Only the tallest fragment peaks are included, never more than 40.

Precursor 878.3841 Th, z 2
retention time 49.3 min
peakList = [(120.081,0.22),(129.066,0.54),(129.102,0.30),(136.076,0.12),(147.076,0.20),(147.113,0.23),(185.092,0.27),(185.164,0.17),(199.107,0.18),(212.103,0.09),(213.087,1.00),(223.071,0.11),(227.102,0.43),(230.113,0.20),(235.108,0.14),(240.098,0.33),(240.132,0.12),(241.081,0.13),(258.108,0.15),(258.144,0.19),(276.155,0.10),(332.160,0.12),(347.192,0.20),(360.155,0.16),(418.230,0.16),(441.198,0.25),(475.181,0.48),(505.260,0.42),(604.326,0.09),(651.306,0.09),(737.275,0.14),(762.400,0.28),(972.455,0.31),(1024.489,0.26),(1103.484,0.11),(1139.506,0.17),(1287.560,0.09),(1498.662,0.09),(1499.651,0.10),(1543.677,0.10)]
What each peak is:
147.113,y1
276.155,y2
347.192,y3
418.230,y4
505.260,y5
604.326,y6
762.400,y8
1024.489,y10
1139.506,y11
1498.662,y14
258.108,b2
129.102,y1-H2O
258.144,y2-H2O
240.098,b2-H2O
241.081,b2-NH3
230.113,a2
360.155,int(PDF)
475.181,int(PDFD)
737.275,int(PDFDFD)
120.081,Imm-F
Proposed peptide: EQPDFDFDGTVSAAEK
Conf.: strong
PTMs: none
Theoretical neutral mass: 1754.7635 Da
Intensity explained: 49%
Cleavages seen: 10 of 15
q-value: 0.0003
Order not shown by the fragments: E1-Q2, P3-F5, F7-D8, G9-T10

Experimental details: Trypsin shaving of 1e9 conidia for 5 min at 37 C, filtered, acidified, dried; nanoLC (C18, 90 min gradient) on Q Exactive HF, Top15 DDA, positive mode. Sample conditions: material: conidial surface peptides (trypsin shaving); medium: potato dextrose agar. Proteins were cut into peptides with trypsin. Acquisition was done on Q Exactive HF.